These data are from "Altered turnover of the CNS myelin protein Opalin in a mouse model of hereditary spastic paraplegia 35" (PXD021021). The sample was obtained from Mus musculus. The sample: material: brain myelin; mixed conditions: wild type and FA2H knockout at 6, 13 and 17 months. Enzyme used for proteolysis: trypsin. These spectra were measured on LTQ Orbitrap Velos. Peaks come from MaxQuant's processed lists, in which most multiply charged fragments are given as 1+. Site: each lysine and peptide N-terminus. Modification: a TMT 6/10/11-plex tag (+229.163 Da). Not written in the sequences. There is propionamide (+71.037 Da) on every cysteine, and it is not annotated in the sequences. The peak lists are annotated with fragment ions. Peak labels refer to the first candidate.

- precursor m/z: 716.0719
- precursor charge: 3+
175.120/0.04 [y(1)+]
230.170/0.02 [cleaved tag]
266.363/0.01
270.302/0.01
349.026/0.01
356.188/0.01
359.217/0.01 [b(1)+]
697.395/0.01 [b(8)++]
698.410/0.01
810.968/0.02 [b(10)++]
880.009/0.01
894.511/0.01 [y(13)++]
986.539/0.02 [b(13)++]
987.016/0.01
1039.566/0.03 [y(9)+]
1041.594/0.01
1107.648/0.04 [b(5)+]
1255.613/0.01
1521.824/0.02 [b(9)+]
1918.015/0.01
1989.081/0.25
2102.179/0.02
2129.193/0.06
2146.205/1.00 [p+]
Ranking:
1) EIYKDANTQVHTLR [strong]
Formula: C89[13C]8H158N24[15N]2O28
Precursor error: -0.4 ppm
Bonds covered: 6 of 13
Organism: Mus musculus
Precursor neutral mass: 2145.194 Da